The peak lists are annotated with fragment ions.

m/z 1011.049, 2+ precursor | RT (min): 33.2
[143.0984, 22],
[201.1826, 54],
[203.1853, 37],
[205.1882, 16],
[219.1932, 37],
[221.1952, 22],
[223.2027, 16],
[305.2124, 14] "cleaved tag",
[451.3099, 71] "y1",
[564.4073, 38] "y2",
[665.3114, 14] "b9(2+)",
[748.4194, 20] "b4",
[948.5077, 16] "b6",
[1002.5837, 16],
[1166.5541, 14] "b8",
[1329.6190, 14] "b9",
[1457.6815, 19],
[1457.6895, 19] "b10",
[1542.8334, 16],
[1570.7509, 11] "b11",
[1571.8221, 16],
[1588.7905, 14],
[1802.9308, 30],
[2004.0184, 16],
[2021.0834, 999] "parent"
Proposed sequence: (+304.21)-SRAEAESMYQIK(+304.21)
Probability correct: 90%
Modified residues: an iTRAQ 8-plex tag on the N-terminus and an iTRAQ 8-plex tag on K12 | Formula: C73[13C]14H145N23[15N]2O27S | Calculated mass: 2020.0873 Da | Explained intensity: 79% | Backbone bonds with an ion: 6 of 11 | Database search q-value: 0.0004 | From protein: Keratin, type II cytoskeletal 8 (KRT8, P05787) | Position in protein: 274-285 | Taxon: Homo sapiens | Order not fixed by the main ion series: S1-E4, A5-E6, S7-M8

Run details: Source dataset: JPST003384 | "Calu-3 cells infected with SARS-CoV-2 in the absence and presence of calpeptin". Taxon: Homo sapiens. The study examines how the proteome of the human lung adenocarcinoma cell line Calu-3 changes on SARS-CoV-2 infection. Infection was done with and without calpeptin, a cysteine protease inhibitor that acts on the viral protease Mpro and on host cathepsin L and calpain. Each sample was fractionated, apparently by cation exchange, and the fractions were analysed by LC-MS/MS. Recorded for this sample: strain: Calu-3; material: cells. Protein cleavage by trypsin. Instrument of acquisition: TripleTOF 5600.